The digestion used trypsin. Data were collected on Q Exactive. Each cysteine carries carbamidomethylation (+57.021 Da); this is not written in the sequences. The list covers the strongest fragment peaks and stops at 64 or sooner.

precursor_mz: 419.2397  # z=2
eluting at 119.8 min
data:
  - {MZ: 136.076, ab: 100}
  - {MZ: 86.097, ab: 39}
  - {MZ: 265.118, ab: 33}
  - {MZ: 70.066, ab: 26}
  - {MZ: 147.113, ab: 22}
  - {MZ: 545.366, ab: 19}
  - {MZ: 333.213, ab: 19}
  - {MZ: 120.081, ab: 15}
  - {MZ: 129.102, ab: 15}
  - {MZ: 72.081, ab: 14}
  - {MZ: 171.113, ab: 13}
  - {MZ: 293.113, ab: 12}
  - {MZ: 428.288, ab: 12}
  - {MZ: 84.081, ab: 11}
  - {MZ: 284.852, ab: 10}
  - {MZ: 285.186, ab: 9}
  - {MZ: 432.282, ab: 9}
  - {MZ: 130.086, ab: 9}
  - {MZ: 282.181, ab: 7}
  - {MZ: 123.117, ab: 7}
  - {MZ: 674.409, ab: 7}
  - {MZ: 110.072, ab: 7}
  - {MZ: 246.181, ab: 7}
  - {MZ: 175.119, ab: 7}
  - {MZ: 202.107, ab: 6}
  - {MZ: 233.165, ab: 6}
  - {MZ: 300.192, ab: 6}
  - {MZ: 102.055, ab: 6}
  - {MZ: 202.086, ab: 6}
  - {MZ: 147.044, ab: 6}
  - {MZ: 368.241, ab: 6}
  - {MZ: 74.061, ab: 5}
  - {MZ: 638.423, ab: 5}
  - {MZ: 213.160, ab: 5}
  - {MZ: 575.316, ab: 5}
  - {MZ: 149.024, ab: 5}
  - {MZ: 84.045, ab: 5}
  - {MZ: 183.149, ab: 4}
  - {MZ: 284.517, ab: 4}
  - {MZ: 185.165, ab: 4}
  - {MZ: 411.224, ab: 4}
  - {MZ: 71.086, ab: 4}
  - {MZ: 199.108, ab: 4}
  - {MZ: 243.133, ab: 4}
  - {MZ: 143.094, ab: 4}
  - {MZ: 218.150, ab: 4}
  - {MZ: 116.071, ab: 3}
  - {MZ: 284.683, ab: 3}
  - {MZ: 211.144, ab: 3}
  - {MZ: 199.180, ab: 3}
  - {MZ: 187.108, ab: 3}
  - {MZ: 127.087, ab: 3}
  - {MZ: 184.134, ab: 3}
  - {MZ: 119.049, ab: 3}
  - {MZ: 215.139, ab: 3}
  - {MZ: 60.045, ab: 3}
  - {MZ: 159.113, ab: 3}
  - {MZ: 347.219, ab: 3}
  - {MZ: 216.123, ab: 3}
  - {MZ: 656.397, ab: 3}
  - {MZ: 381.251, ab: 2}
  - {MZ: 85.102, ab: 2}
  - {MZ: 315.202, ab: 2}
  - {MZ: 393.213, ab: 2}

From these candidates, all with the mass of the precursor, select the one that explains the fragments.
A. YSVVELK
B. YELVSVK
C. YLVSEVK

B, sequence YELVSVK. Matching b and y ions: 2 for A, 7 for B and 3 for C.

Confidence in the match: very high, 99%
Matched peaks: 147.113 is y1; 246.181 is y2; 333.213 is y3; 432.282 is y4; 545.366 is y5; 674.409 is y6; 293.113 is b2; 129.102 is y1-H2O; 130.086 is y1-NH3; 315.202 is y3-H2O; 656.397 is y6-H2O; 265.118 is a2; 159.113 is int(VS-CO); 185.165 is int(LV-CO); 187.108 is int(VS); 213.160 is int(LV); 215.139 is int(EL-CO); 243.133 is int(EL); 282.181 is int(LVS-H2O); 300.192 is int(LVS); 60.045 is imm. S; 72.081 is imm. V; 84.045 is imm. E-H2O; 84.081 is imm. K-NH3; 86.097 is imm. L/I; 102.055 is imm. E; 136.076 is imm. Y